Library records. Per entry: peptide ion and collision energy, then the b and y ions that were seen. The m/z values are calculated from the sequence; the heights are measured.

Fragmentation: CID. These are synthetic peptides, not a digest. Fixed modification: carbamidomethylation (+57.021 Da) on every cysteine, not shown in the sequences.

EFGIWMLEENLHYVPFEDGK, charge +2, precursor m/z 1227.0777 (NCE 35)
mz 692.325 intens 999 (y6)
mz 1761.830 intens 749 (b14)
mz 791.393 intens 230 (y7)
mz 1091.516 intens 230 (y9)
mz 1003.969 intens 220 (y16^2)
mz 954.457 intens 190 (y8)
mz 1662.762 intens 180 (b13)
mz 1318.643 intens 170 (y11)
mz 1576.728 intens 140 (y13)
mz 1499.699 intens 120 (b12)
mz 1689.812 intens 110 (y14)
mz 1204.600 intens 100 (y10)
mz 1447.685 intens 100 (y12)
mz 1089.022 intens 90 (y18^2)
mz 1820.852 intens 70 (y15)
mz 1162.556 intens 60 (y19^2)
mz 877.428 intens 40 (b7)
mz 1060.511 intens 40 (y17^2)
mz 1362.640 intens 40 (b11)
mz 764.344 intens 30 (b6)
mz 1006.470 intens 30 (b8)
mz 1135.513 intens 30 (b9)
mz 1154.025 intens 30 (b19^2)
mz 448.204 intens 20 (y4)
mz 595.272 intens 20 (y5)
mz 633.303 intens 20 (b5)
mz 831.885 intens 20 (b13^2)
mz 929.945 intens 20 (b15^2)
mz 1125.514 intens 20 (b18^2)
mz 724.346 intens 10 (y12^2)
mz 788.868 intens 10 (y13^2)
mz 910.930 intens 10 (y15^2)

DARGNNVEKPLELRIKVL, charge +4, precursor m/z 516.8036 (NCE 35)
mz 371.271 intens 999 (y6^2)
mz 645.037 intens 659 (b17^3)
mz 540.861 intens 574 (y9^2)
mz 612.015 intens 574 (b16^3)
mz 662.336 intens 553 (b12^2)
mz 669.429 intens 489 (y11^2)
mz 628.450 intens 383 (y5)
mz 856.391 intens 383 (b8)
mz 604.908 intens 361 (y10^2)
mz 479.588 intens 234 (b13^3)
mz 727.348 intens 191 (b7)
mz 597.815 intens 149 (b11^2)
mz 314.644 intens 85 (b6^2)
mz 531.622 intens 85 (b14^3)
mz 574.681 intens 85 (y15^3)
mz 231.170 intens 64 (y2)
mz 403.608 intens 64 (y10^3)
mz 650.393 intens 64 (y17^3)
mz 741.535 intens 64 (y6)
mz 984.486 intens 64 (b9)
mz 1080.714 intens 64 (y9)
mz 364.178 intens 42 (b7^2)
mz 569.316 intens 42 (b15^3)
mz 718.878 intens 42 (b13^2)
mz 870.577 intens 42 (y7)
mz 1081.538 intens 42 (b10)
mz 343.172 intens 21 (b3)
mz 398.879 intens 21 (b11^3)
mz 400.194 intens 21 (b4)
mz 446.622 intens 21 (y11^3)
mz 472.349 intens 21 (y4)
mz 492.334 intens 21 (y8^2)

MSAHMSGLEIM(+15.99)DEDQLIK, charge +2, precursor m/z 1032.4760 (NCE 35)
mz 1506.736 intens 999 (y13)
mz 1007.471 intens 608 (y8)
mz 944.396 intens 565 (b9)
mz 1419.704 intens 500 (y12)
mz 1120.555 intens 478 (y9)
mz 1249.598 intens 478 (y10)
mz 1637.776 intens 456 (y14)
mz 745.409 intens 434 (y6)
mz 815.354 intens 413 (b8)
mz 887.921 intens 391 (y15^2)
mz 1057.480 intens 391 (b10)
mz 1563.612 intens 391 (b14)
mz 902.881 intens 304 (b16^2)
mz 558.216 intens 261 (b5)
mz 860.436 intens 239 (y7)
mz 1319.543 intens 239 (b12)
mz 959.423 intens 217 (b17^2)
mz 1204.516 intens 217 (b11)
mz 1362.682 intens 217 (y11)
mz 501.340 intens 195 (y4)
mz 645.248 intens 195 (b6)
mz 923.440 intens 195 (y16^2)
mz 1804.755 intens 195 (b16)
mz 702.270 intens 152 (b7)
mz 1917.839 intens 152 (b17)
mz 724.796 intens 130 (b13^2)
mz 1448.585 intens 130 (b13)
mz 427.176 intens 109 (b4)
mz 602.762 intens 109 (b11^2)
mz 846.339 intens 109 (b15^2)
mz 1691.671 intens 109 (b15)
mz 966.956 intens 87 (y17^2)
mz 616.366 intens 65 (y5)
mz 782.310 intens 43 (b14^2)
mz 819.392 intens 43 (y14^2)
mz 373.281 intens 22 (y3)
mz 660.275 intens 22 (b12^2)

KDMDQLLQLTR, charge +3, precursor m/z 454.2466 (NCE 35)
mz 517.309 intens 999 (y4)
mz 731.339 intens 519 (b6)
mz 422.715 intens 500 (b7^2)
mz 389.251 intens 360 (y3)
mz 486.745 intens 260 (b8^2)
mz 366.173 intens 210 (b6^2)
mz 315.700 intens 180 (y5^2)
mz 630.393 intens 180 (y5)
mz 618.255 intens 170 (b5)
mz 543.287 intens 160 (b9^2)
mz 276.167 intens 150 (y2)
mz 259.158 intens 90 (y4^2)
mz 844.423 intens 80 (b7)
mz 593.810 intens 60 (b10^2)
mz 372.242 intens 40 (y6^2)
mz 436.272 intens 40 (y7^2)
mz 175.119 intens 30 (y1)
mz 309.631 intens 30 (b5^2)
mz 559.305 intens 30 (y9^2)
mz 490.197 intens 20 (b4)
mz 616.819 intens 20 (y10^2)
mz 972.482 intens 20 (b8)
mz 375.170 intens 10 (b3)
mz 493.785 intens 10 (y8^2)
mz 743.477 intens 10 (y6)